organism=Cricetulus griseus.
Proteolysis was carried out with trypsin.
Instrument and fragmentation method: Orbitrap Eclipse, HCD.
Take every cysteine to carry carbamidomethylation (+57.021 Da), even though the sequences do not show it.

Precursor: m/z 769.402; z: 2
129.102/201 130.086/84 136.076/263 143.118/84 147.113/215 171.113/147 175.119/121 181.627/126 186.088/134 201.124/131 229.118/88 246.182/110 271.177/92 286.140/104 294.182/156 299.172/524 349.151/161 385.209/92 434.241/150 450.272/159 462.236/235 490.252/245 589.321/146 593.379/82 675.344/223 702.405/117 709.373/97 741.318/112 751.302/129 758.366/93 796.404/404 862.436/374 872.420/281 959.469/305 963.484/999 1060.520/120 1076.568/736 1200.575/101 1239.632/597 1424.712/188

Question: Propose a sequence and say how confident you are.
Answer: IGQYLTCLVDEVK
Est. probability: 99%

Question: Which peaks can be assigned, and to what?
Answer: 129.102 [y1-H2O], 130.086 [y1-NH3], 136.076 [Y immonium], 143.118 [a2], 147.113 [y1], 171.113 [b2], 186.088 [int GQ], 201.124 [int EV-CO], 229.118 [int EV], 246.182 [y2], 271.177 [a3], 299.172 [b3], 349.151 [int GQY], 434.241 [a4], 462.236 [b4], 490.252 [y4], 589.321 [y5], 675.344 [y11-H2O++], 702.405 [y6], 862.436 [y7], 963.484 [y8], 1076.568 [y9], 1239.632 [y10], 1424.712 [y12]